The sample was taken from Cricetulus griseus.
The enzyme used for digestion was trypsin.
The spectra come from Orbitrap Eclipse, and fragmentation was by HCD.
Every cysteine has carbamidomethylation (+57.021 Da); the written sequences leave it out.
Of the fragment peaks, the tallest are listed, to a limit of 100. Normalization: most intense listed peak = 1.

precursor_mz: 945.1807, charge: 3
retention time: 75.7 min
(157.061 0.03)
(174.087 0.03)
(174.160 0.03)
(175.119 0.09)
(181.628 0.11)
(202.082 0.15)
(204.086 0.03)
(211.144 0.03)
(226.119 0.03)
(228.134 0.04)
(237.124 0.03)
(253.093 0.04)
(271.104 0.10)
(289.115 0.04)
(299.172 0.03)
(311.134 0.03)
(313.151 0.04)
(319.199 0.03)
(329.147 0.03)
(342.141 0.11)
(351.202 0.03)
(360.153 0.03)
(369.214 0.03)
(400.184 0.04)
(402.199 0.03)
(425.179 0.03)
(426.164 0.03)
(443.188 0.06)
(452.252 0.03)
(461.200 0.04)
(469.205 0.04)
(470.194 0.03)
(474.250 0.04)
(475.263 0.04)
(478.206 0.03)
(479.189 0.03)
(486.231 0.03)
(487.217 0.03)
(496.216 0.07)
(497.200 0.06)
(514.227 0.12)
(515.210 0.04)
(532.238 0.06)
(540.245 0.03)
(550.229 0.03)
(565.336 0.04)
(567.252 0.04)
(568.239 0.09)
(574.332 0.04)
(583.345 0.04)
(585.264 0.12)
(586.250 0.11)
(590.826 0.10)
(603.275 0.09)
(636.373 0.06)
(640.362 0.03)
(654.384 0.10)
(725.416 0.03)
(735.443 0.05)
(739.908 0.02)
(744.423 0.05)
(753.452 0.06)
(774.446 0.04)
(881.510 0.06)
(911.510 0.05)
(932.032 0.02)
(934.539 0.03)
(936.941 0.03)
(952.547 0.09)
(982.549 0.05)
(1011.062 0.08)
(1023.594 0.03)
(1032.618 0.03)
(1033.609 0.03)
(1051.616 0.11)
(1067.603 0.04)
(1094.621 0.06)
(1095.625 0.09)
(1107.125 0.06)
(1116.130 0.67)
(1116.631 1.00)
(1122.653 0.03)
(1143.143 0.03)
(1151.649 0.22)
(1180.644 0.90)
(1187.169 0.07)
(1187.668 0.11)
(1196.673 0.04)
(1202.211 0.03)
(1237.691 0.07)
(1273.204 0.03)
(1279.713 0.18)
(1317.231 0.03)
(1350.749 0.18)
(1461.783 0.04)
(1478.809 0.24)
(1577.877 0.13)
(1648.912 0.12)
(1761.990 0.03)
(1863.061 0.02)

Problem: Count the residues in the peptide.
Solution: Peptide length = 29 residues.

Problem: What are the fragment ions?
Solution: {"175.119": "y1", "475.263": "y4", "574.332": "y5", "774.446": "y7", "911.510": "y8", "982.549": "y9", "1180.644": "y11", "590.826": "y11++", "1279.713": "y12", "640.362": "y12++", "1350.749": "y13", "1478.809": "y14", "739.908": "y14++", "1577.877": "y15", "1648.912": "y16", "1761.990": "y17", "881.510": "y17++", "1863.061": "y18", "932.032": "y18++", "1011.062": "y20++", "1067.603": "y21++", "1116.130": "y22++", "1151.649": "y23++", "1187.169": "y24++", "1237.691": "y25++", "1273.204": "y26++", "202.082": "b2", "289.115": "b3", "360.153": "b4", "461.200": "b5", "532.238": "b6", "603.275": "b7", "1461.783": "y14-NH3", "1107.125": "y22-H2O++", "1143.143": "y23-NH3++", "271.104": "b3-H2O", "342.141": "b4-H2O", "443.188": "b5-H2O", "514.227": "b6-H2O", "515.210": "b6-NH3", "585.264": "b7-H2O", "586.250": "b7-NH3", "174.087": "a2", "211.144": "internal PL", "228.134": "internal VQ", "299.172": "internal AVQ", "369.214": "internal PLGT", "583.345": "internal PLGTTL", "1116.631": "y22++ 13C", "1187.668": "y24++ 13C"}

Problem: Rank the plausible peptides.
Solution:
1) NSSATAAPLGTTLAVQAVPTAHSIVQATR: 0.99